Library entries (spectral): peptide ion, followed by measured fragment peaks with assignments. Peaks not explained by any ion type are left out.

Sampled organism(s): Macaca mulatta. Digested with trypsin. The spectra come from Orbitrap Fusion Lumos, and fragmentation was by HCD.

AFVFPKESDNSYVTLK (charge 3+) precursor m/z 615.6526
147.113(9%) (y1)
191.118(100%) (a2)
219.113(65%) (b2)
219.149(27%) (int(FV-CO))
226.155(16%) (int(PK))
245.128(4%) (int(FP))
247.145(13%) (int(FV))
260.196(7%) (y2)
318.182(15%) (b3)
355.198(8%) (int(PKE))
361.245(17%) (y3)
460.318(6%) (y4)
623.379(7%) (y5)
642.332(14%) (y11 2+)
681.847(8%) (y12-H2O 2+)
682.345(11%) (y12-NH3 2+)
690.856(93%) (y12 2+)
710.407(6%) (y6)
755.386(7%) (y13-H2O 2+)
755.875(11%) (y13-NH3 2+)
764.390(54%) (y13 2+)
813.925(23%) (y14 2+)
824.454(10%) (y7)
1026.512(18%) (y9)
1137.547(5%) (y10-H2O)
1138.534(6%) (y10-NH3)
1155.550(31%) (y10)
1283.648(10%) (y11)
1380.700(13%) (y12)
Chance of being right: 0.99

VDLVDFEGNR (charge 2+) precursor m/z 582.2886
120.080(26%) (Imm-F)
175.118(8%) (y1)
185.165(13%) (int(LV-CO))
187.071(3%) (int(EG))
187.107(14%) (a2)
201.123(6%) (int(DL-CO))
213.159(4%) (int(LV))
215.102(25%) (b2)
229.118(7%) (int(DL))
310.180(3%) (b3-H2O)
328.187(40%) (b3)
346.184(12%) (y3)
475.225(12%) (y4)
622.294(34%) (y5)
720.300(3%) (y6-NH3)
737.322(100%) (y6)
836.389(52%) (y7)
949.474(29%) (y8)
1064.499(23%) (y9)
Chance of being right: 0.99

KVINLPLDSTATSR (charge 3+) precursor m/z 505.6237
145.097(2%) (int(TA-CO))
158.093(1%) (y1-NH3)
161.092(3%) (int(ST-CO))
171.077(3%) (int(ST-H2O))
173.092(2%) (int(TA))
175.071(2%) (int(DS-CO))
175.119(7%) (y1)
189.087(4%) (int(ST))
200.140(2%) (int(IN-CO))
200.177(1%) (a2)
203.066(3%) (int(DS))
211.144(6%) (b2-NH3)
228.134(6%) (int(IN))
228.171(3%) (b2)
245.125(2%) (y2-NH3)
259.140(5%) (y5-H2O 2+)
262.151(5%) (y2)
268.146(2%) (y5 2+)
302.657(3%) (y6-H2O 2+)
311.663(1%) (y6 2+)
313.260(3%) (a3)
323.246(2%) (b3-H2O)
325.186(1%) (int(NLP))
326.172(29%) (int(PLD))
333.222(7%) (b6 2+)
341.218(6%) (int(INL))
341.256(6%) (b3)
345.190(1%) (y3-H2O)
346.174(2%) (y3-NH3)
360.167(1%) (y7-H2O 2+)
363.199(29%) (y3)
413.205(2%) (int(PLDS))
416.226(4%) (y4-H2O)
417.212(1%) (y4-NH3)
427.303(2%) (a4)
434.237(54%) (y4)
438.272(15%) (b4-NH3)
440.285(2%) (int(VINL))
455.299(13%) (b4)
465.240(6%) (y9-H2O 2+)
474.244(9%) (y9 2+)
517.275(2%) (y5-H2O)
535.285(28%) (y5)
540.388(9%) (a5)
550.371(3%) (b5-H2O)
551.358(21%) (b5-NH3)
568.384(100%) (b5)
604.307(4%) (y6-H2O)
622.317(41%) (y6)
648.407(2%) (b6-NH3)
665.436(5%) (b6)
719.334(15%) (y7-H2O)
737.344(68%) (y7)
750.528(2%) (a7)
778.521(10%) (b7)
832.417(6%) (y8-H2O)
850.429(17%) (y8)
893.547(14%) (b8)
929.469(5%) (y9-H2O)
947.481(8%) (y9)
962.566(6%) (b9-H2O)
980.584(3%) (b9)
1063.617(1%) (b10-H2O)
Chance of being right: 0.99

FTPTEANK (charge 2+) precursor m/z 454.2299
120.081(38%) (Imm-F)
129.102(9%) (y1-H2O)
130.086(2%) (y1-NH3)
147.113(5%) (y1)
171.113(5%) (int(TP-CO))
181.097(3%) (int(TP-H2O))
199.108(7%) (int(TP))
221.129(72%) (a2)
231.097(1%) (int(TE))
244.130(3%) (y2-NH3)
249.124(22%) (b2)
261.156(9%) (y2)
302.136(2%) (int(TEA))
310.141(5%) (int(PTE-H2O))
315.131(1%) (int(EAN))
315.170(1%) (y3-NH3)
321.167(2%) (y6-H2O 2+)
321.660(2%) (y6-NH3 2+)
328.151(7%) (int(PTE))
330.173(61%) (y6 2+)
332.194(10%) (y3)
399.189(10%) (int(PTEA))
443.225(3%) (y4-H2O)
445.222(2%) (precursor-H2O 2+)
461.236(13%) (y4)
513.232(7%) (int(PTEAN))
544.276(3%) (y5-H2O)
545.262(2%) (y5-NH3)
562.285(31%) (y5)
641.328(7%) (y6-H2O)
642.315(7%) (y6-NH3)
659.338(100%) (y6)
760.386(3%) (y7)
Chance of being right: 0.99